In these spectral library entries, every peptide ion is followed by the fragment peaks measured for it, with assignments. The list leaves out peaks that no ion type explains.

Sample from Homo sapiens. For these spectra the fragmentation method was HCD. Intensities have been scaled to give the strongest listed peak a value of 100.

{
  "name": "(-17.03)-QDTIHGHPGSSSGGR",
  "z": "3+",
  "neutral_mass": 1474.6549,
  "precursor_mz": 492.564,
  "mz": [352.672, 607.284, 704.339, 550.264, 772.346, 518.243, 744.349, 110.073, 195.089, 578.264, 343.668, 635.281, 486.895, 155.083, 463.231, 332.149, 509.240, 376.196, 412.196, 486.559, 449.715, 386.677, 589.277, 175.120, 167.095, 383.528, 463.715, 841.393, 421.204, 158.093],
  "intensity": [100, 69, 67, 43, 43, 43, 38, 34, 29, 27, 27, 24, 19, 17, 16, 14, 12, 7, 6, 6, 6, 6, 5, 5, 5, 5, 4, 4, 4, 3],
  "label": ["y8++", "y7", "y8", "y6", "b7", "y11++", "a7", "imm H", "internal HG", "b5", "y8-H2O++", "b6", "precursor-NH3+++", "internal PG", "y5", "internal HGH", "y11-H2O++", "y4", "y9-H2O++", "precursor-H2O+++", "y10++", "b7++", "y7-H2O", "y1", "internal HG-CO", "y12+++", "b9++", "y9", "y9++", "y1-NH3"]
}
ID confidence: 0.99

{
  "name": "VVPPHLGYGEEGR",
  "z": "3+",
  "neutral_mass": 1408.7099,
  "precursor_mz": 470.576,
  "mz": [171.149, 606.292, 110.071, 767.330, 509.241, 880.413, 235.119, 557.766, 232.140, 136.076, 143.118, 199.144, 251.149, 1017.474, 175.118, 361.182, 547.246, 223.155, 102.055, 332.171, 197.128, 171.113, 502.278],
  "intensity": [100, 84, 69, 56, 49, 39, 36, 35, 29, 27, 24, 23, 20, 20, 18, 18, 18, 15, 12, 9, 9, 6, 5],
  "label": ["a2", "y11++", "imm H", "y7", "y9++", "y8", "internal PH", "y10++", "y2", "imm Y", "internal LG-CO", "b2", "internal HL", "y9", "y1", "y3", "y5", "internal HL-CO", "imm E", "internal PPH", "internal VP", "internal LG", "internal PPHLG"]
}
ID confidence: 0.99

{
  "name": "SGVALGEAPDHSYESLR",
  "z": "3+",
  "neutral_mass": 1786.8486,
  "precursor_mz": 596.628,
  "mz": [680.815, 552.264, 1103.517, 587.782, 244.131, 737.357, 891.440, 754.376, 772.878, 315.169, 543.261, 446.223, 667.345, 258.110, 175.120, 1006.475, 171.114, 671.808, 110.073, 643.296, 371.196, 145.062, 187.073, 375.237, 157.135, 503.737, 300.157, 350.146, 185.130, 216.135, 287.172, 228.135, 763.869, 578.772, 652.311, 226.121, 242.152, 213.088, 158.094, 159.078, 201.089, 185.094, 117.068],
  "intensity": [100, 87, 78, 62, 55, 43, 42, 40, 36, 27, 21, 21, 20, 18, 17, 16, 13, 13, 13, 13, 13, 13, 12, 8, 8, 7, 7, 6, 5, 5, 5, 5, 5, 5, 5, 5, 5, 4, 4, 4, 3, 3, 2],
  "label": ["y12++", "y9++", "y9", "y10++", "b3", "y13++", "y7", "y6", "y14++", "b4", "y9-H2O++", "y7++", "y5", "internal GEA", "y1", "y8", "internal VA", "y12-H2O++", "imm H", "y11-H2O++", "internal ALGE", "b2", "internal GE", "y3", "internal AL-CO", "y8++", "internal LGE", "internal PDH", "internal AL", "a3", "a4", "internal GVA", "y14-H2O++", "y10-H2O++", "y11++", "b3-H2O", "internal ALG", "internal PD", "y1-NH3", "internal GE-CO", "internal EA", "internal PD-CO", "a2"]
}
ID confidence: 0.99